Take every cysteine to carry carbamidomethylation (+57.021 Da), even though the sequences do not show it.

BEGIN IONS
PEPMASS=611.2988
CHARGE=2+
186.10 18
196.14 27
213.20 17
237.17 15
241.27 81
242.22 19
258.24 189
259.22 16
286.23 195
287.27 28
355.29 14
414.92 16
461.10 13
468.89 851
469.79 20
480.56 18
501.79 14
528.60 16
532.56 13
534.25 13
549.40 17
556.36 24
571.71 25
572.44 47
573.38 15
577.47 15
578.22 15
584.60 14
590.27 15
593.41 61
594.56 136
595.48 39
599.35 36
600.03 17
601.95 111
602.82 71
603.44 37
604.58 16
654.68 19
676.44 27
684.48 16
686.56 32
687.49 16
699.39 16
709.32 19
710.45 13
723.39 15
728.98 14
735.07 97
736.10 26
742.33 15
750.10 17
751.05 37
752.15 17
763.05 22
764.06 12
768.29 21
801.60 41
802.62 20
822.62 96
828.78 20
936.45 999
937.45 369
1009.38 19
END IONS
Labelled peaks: 258.24: a2, 286.23: b2, 468.89: y9²⁺, 603.44: b5, 604.58: b5 iso1, 676.44: y7, 822.62: y8-NH3, 936.45: y9, 937.45: y9 iso1
Shortlist:
#1 WVPYGSAEANK | very likely
Modifications: none
Bonds covered: 3 of 10
Observed mass: 1220.583 Da

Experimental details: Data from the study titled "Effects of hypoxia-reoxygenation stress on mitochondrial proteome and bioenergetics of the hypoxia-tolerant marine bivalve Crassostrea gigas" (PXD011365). Material from Magallana gigas was analysed. Experimental condition: material: gill mitochondria; extract: phosphoprotein-enriched mitochondrial proteins. Digestion protease: trypsin. Fragment m/z values are accurate only to about 0.5.